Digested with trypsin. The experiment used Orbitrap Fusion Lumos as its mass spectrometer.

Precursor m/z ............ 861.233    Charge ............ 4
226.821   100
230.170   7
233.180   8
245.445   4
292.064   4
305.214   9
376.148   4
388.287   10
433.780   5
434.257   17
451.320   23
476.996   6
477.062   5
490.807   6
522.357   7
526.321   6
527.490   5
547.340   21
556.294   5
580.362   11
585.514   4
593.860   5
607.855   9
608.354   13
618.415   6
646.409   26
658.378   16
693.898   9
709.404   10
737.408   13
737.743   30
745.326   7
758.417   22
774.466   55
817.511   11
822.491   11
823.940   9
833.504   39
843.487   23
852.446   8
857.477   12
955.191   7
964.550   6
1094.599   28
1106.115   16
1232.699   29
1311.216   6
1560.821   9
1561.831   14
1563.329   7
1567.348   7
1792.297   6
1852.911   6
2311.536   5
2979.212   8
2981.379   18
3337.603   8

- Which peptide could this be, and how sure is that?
  #1 (tmtpro)-K(tmtpro)ENAYTAEMMK(tmtpro)PALELEEK(tmtpro) (confidence 99%)

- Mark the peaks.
  m/z 305.214: intact tag
m/z 433.780: b2++
m/z 451.320: y1+
m/z 490.807: b3++
m/z 526.321: b4++
m/z 580.362: y2+
m/z 607.855: b5++
m/z 608.354: b5++ M+1
m/z 658.378: b6++
m/z 693.898: b7++
m/z 709.404: y3+
m/z 737.408: b11+++
m/z 737.743: b11+++ M+1
m/z 758.417: b8++
m/z 822.491: y4+
m/z 823.940: b9++
m/z 1232.699: y8+

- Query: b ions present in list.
  b2, b3, b4, b5, b6, b7, b8, b9 and b11.

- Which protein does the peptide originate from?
  PtrB protein (ptrB, Q6MII2), residues 61 to 79.